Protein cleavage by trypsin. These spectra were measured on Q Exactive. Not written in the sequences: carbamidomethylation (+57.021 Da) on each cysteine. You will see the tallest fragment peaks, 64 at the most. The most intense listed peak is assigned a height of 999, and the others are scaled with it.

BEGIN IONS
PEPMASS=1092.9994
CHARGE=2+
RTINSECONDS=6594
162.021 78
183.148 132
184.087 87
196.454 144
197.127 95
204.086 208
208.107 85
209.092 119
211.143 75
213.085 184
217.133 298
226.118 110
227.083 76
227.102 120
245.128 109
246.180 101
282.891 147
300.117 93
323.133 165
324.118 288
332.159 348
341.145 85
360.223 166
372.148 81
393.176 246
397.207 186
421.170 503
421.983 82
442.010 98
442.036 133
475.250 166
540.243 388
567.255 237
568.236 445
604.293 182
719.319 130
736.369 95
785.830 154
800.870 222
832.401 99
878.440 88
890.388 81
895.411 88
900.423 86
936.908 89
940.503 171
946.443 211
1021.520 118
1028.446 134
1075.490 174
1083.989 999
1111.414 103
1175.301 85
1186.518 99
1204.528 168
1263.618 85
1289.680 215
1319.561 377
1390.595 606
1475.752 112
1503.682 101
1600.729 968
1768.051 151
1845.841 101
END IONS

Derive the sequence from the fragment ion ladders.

With a charge of 2+, the precursor at m/z 1092.9994 amounts to 2183.984 Da as a neutral molecule.

Reading from the C-terminal end, the y series starts at water plus a proton (19.018):
y2 246.180: +227.162 = a mass that would fit K + V
y3 360.223: +114.043 = N
y4 475.250: +115.027 = D
y5 604.293: +129.043 = E
y6 719.319: +115.026 = D
y7 832.401: +113.082 = L/I
y8 946.443: +114.042 = N
y9 1075.490: +129.047 = E
y10 1204.528: +129.038 = E
y11 1319.561: +115.033 = D
y12 1390.595: +71.034 = A
y13 1503.682: +113.087 = L/I
y14 1600.729: +97.047 = P
Gap between the last y ion and the whole peptide (MH+): 584.26 = a gap that this step does not resolve

For the b series, read from the N-terminus and start from a proton (1.007):
b2 226.118: +225.111 = a mass that would fit P + Q
b3 341.145: +115.027 = D

Between the cleavages of b 341.145 and y 1600.729, by the precursor mass: 244.12 = a mass that would fit F + P, or L/I + M

These steps get as far as (225.111 Da)D(244.12 Da)PLADEENLDEDN(227.162 Da), leaving the gaps open. L is written for L/I.

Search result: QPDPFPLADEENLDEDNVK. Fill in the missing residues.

QP weighs 225.111, for the gap of 225.111.
PF weighs 244.121, for the gap of 244.12.
VK weighs 227.163, for the gap of 227.162.
Whole peptide: calculated 2183.986 Da, measured 2183.984.

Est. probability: 99%
Peak identities: 183.148 is internal PL-CO, 208.107 is b_2-H2O, 209.092 is b_2-NH3, 211.143 is internal PL, 213.085 is internal PD, 217.133 is internal PF-CO, 226.118 is b_2, 245.128 is internal PF, 246.180 is y_2, 323.133 is b_3-H2O, 324.118 is b_3-NH3, 341.145 is b_3, 360.223 is y_3, 397.207 is internal PLAD, 421.170 is b_4-NH3, 475.250 is y_4, 567.255 is b_5-H2O, 568.236 is b_5-NH3, 604.293 is y_5, 719.319 is y_6, 800.870 is y_14(2+), 832.401 is y_7, 946.443 is y_8, 1075.490 is y_9, 1083.989 is prec-H2O(2+), 1186.518 is y_10-H2O, 1204.528 is y_10, 1319.561 is y_11, 1390.595 is y_12, 1503.682 is y_13, 1600.729 is y_14